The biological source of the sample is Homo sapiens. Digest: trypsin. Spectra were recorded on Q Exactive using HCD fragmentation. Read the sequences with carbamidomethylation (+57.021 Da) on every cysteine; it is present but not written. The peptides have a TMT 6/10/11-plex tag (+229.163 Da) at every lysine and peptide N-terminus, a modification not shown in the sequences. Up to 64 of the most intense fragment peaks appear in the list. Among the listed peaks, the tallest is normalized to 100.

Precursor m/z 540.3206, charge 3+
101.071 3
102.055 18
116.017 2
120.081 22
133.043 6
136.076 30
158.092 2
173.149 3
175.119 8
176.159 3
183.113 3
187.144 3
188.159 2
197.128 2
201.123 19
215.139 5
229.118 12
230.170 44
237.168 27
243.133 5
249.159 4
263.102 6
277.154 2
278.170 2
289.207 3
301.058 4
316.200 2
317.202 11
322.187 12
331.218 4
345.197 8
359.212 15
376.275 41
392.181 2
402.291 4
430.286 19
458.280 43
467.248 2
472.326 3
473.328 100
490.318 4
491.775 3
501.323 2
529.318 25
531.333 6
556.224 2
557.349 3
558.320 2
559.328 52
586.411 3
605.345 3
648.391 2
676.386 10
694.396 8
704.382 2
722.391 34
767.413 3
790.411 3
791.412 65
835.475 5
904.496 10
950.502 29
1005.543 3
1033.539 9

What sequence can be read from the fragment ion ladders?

Precursor at m/z 540.3206 and 3+, hence neutral mass 1617.940 Da.

y-ion series, C-terminus onward, starting at 19.018 (water plus a proton):
y1 376.275: +357.257 = K(+229.16)
y2 473.328: +97.053 = P
y3 586.411: +113.083 = L/I
Remaining mass between the last y ion and MH+: 1032.54 = an unassigned stretch

Stepping through the b ions from the N-terminus, beginning from a proton (1.007):
b1 359.212: +358.205 = E with the terminal +229.16
b2 458.280: +99.068 = V
b3 529.318: +71.038 = A
b4 676.386: +147.068 = F
b5 791.412: +115.026 = D
b6 904.496: +113.084 = L/I
b7 1033.539: +129.043 = E
Last b -> MH+ - H2O (whole peptide): 567.40 = an unassigned stretch

Record: peptide EVAFDLEIPK, matched; mass 1617.938 Da, calculated. The masses do not tell L from I, so that choice is not read from the ladders.

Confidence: 99%
Annotation: imm(E) (102.06), imm(F) (120.08), int. DL-CO (201.12), int. LE-CO (215.14), int. DL (229.12), whole tag (230.17), y2²⁺ (237.17), int. LE (243.13), int. FD (263.10), a1 (331.22), b1 (359.21), y1 (376.28), a2 (430.29), b2 (458.28), y2 (473.33), a3 (501.32), b3 (529.32), y3 (586.41), a4 (648.39), b4 (676.39), b5 (791.41), b6 (904.50), a7 (1005.54), b7 (1033.54)